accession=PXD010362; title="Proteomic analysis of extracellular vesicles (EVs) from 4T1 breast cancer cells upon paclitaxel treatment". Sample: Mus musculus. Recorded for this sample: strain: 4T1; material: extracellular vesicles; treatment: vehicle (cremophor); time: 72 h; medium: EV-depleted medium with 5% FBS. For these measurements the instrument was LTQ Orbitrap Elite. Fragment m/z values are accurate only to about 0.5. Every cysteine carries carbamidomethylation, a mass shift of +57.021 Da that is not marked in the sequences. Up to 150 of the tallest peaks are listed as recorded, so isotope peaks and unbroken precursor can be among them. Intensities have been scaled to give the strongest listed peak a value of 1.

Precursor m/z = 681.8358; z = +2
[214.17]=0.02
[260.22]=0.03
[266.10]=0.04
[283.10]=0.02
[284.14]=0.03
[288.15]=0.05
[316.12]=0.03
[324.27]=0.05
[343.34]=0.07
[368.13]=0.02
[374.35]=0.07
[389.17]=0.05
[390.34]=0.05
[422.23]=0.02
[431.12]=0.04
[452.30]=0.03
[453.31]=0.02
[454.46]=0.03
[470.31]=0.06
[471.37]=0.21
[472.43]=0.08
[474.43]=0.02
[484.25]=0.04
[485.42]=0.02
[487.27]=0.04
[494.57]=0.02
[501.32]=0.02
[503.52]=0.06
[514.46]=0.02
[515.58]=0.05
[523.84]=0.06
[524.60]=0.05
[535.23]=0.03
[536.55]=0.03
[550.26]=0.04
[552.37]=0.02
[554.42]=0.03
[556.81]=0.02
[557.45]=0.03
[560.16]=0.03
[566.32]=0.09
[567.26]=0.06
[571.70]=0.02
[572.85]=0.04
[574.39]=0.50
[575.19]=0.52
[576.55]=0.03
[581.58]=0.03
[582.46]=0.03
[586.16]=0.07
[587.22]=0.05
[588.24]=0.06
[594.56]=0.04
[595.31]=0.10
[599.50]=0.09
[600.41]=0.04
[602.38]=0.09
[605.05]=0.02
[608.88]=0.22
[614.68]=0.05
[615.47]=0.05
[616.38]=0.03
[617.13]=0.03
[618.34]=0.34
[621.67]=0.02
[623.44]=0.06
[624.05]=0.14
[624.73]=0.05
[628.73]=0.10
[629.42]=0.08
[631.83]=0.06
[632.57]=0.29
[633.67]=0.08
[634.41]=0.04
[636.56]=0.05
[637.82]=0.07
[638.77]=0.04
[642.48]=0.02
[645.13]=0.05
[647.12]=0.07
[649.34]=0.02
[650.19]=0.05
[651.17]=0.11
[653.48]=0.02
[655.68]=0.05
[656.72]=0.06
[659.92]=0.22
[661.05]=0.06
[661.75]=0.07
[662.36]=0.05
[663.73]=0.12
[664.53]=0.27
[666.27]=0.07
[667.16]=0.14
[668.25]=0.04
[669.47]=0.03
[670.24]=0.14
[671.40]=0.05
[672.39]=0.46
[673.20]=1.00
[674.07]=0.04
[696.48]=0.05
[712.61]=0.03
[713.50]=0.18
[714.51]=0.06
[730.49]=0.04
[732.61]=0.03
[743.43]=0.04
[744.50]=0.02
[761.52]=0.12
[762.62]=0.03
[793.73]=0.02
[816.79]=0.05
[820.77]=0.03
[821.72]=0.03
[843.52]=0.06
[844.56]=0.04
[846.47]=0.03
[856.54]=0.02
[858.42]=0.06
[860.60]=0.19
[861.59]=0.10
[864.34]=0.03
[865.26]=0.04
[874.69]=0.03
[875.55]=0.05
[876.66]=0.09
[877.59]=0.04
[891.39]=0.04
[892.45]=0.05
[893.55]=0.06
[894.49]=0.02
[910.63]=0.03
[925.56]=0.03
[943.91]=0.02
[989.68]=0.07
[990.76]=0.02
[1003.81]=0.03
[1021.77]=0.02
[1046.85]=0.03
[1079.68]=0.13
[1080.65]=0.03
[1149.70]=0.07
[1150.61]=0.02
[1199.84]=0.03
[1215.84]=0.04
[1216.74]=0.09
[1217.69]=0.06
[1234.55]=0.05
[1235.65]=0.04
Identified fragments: 214.17 = b2; 374.35 = b3; 487.27 = b4; 574.39 = a5; 575.19 = y8^2; 602.38 = b5; 608.88 = b9^2; 632.57 = y9^2; 673.20 = prec-18^2; 713.50 = b6-17; 714.51 = b6-17+i; 730.49 = b6; 761.52 = y5; 762.62 = y5+i; 875.55 = b7-18; 876.66 = y6; 877.59 = y6+i; 893.55 = b7; 894.49 = b7+i; 989.68 = y7; 990.76 = y7+i; 1079.68 = b8; 1080.65 = b8+i; 1149.70 = y8; 1150.61 = y8+i; 1216.74 = b9; 1217.69 = b9+i
Assignment: VNCLDKYWHK (prob. 99%)
Molecular formula: C62H91N17O16S | Calculated monoisotopic mass: 1361.6550 Da | Bond coverage: 9 of 9 | Precursor neutral mass: 1361.657 Da | Residues the ladder does not order: none